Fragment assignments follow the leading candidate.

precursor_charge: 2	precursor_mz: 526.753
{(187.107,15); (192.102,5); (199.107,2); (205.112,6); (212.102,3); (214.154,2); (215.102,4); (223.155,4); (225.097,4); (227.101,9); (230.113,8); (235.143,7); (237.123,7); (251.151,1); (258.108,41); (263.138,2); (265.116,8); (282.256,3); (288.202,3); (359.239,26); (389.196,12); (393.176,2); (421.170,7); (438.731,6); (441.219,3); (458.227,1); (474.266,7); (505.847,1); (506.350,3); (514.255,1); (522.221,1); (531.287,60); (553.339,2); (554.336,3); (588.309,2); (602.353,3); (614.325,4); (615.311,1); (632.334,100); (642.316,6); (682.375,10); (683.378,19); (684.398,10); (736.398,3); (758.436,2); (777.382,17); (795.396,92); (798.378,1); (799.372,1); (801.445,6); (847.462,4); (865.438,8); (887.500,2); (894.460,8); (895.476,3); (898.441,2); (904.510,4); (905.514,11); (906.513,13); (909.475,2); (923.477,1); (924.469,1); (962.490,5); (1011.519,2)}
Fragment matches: y2 at 288.202 | y3 at 359.239 | y4 at 474.266 | y5 at 531.287 | y6 at 632.334 | y7 at 795.396 | y8 at 894.460 | b2 at 258.108 | b3 at 421.170 | b4 at 522.221 | y6-H2O at 614.325 | y6-NH3 at 615.311 | y7-H2O at 777.382 | y7-H2O^2 at 389.196 | y8-H2O^2 at 438.731 | a2 at 230.113 | a3 at 393.176 | internal-VY-CO at 235.143 | internal-YT-CO at 237.123 | internal-VY at 263.138 | internal-YT at 265.116
Proposed peptide: [Carbamyl]-DVYTGDALR 0.99
Theoretical neutral mass: 1051.4934 Da
Matched intensity: 69%
From protein: Proteasome subunit beta type-1 (PSMB1, P20618)
Organism: Homo sapiens
Order not fixed by the main ion series: L8-R9

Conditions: Sample from Homo sapiens. BT-474 cell lysates digested; full proteome fractionated by hydrophilic strong anion exchange (24 fractions) and phosphopeptides enriched and fractionated (4 fractions); LC-MS/MS on a Q Exactive. Sample conditions: strain: BT-474; material: cultured breast cancer cells; extract: full proteome, hydrophilic strong anion exchange fractionation; fraction: 14. Protease: trypsin. Spectra were acquired by HCD fragmentation.